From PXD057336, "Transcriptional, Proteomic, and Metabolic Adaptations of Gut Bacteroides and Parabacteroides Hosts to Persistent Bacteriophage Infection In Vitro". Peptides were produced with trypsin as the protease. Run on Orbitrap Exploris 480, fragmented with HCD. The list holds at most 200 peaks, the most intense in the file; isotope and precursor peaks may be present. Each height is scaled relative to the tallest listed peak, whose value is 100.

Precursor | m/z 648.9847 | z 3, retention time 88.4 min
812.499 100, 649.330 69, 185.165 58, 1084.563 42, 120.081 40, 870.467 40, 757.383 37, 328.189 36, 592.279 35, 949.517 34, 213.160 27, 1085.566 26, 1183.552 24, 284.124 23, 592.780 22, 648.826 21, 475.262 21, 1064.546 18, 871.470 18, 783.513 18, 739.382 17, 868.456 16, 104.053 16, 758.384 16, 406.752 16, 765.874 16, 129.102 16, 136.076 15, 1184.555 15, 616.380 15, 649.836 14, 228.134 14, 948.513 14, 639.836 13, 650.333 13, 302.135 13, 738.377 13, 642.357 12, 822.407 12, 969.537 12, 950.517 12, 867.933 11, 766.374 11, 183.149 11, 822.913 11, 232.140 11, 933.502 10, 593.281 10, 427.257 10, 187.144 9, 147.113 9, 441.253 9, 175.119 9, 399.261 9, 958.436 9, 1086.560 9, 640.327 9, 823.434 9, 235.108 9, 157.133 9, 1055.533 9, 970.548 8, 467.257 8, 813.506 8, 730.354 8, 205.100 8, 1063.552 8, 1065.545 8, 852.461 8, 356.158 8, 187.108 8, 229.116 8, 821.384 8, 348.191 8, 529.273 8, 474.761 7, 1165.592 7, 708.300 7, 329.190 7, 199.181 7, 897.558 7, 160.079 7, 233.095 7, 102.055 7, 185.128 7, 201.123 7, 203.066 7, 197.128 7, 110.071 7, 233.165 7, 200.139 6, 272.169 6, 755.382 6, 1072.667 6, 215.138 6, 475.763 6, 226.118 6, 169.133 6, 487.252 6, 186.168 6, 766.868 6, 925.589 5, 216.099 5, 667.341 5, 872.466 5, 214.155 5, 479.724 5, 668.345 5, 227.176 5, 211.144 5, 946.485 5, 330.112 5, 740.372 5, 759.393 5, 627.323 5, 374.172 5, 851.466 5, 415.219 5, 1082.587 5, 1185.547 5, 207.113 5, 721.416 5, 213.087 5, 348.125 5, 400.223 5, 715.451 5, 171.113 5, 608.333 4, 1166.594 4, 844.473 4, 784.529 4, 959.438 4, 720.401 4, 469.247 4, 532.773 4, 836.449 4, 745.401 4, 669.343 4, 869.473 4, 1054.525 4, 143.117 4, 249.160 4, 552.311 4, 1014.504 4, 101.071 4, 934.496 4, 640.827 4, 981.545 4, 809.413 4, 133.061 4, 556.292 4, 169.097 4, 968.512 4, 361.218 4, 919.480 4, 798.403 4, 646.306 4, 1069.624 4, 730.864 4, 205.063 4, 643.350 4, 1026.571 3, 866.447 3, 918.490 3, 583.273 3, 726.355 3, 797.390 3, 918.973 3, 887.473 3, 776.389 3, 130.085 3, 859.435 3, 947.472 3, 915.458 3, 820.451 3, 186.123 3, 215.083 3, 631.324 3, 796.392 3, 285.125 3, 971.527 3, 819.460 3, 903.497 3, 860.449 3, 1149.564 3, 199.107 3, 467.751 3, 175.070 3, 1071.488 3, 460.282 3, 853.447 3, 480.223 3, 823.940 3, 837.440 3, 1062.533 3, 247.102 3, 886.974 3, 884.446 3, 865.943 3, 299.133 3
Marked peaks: 175.119 -> y1; 232.140 -> y2; 708.300 -> y6; 821.384 -> y7; 958.436 -> y8; 479.724 -> y8 2+; 1183.552 -> y10; 592.279 -> y10 2+; 730.354 -> y12 2+; 765.874 -> y13 2+; 822.407 -> y14 2+; 915.458 -> y16 2+; 203.066 -> b2; 302.135 -> b3; 415.219 -> b4; 583.273 -> y10-H2O 2+; 284.124 -> b3-H2O; 175.070 -> a2; 101.071 -> Imm-Q; 102.055 -> Imm-E; 104.053 -> Imm-M; 110.071 -> Imm-H; 136.076 -> Imm-Y; 285.125 -> b3-H2O isotope; 480.223 -> y8 2+ isotope; 592.780 -> y10 2+ isotope; 593.281 -> y10 2+ 2nd isotope; 766.374 -> y13 2+ isotope; 822.913 -> y14 2+ isotope; 959.438 -> y8 isotope; 1184.555 -> y10 isotope
Interpretation: DSVIAYLPQHLMTEDGR (99%)
Molecular formula: C84H133N23O28S
Precursor error: -4.5 ppm
Share of listed intensity explained: 18%
Backbone bonds with an ion: 11 of 16
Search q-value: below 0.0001
Precursor neutral mass: 1943.932 Da
Stretches of unproven order: Y6-L7, P8-Q9, M12-D15
Probably co-isolated: VLDVIDLEQPR (2+, m/z 648.86): 213.160 -> b2; 272.169 -> y2; 328.189 -> b3; 427.257 -> b4; 529.273 -> y4; 642.357 -> y5; 757.383 -> y6; 870.467 -> y7; 969.537 -> y8; 1084.563 -> y9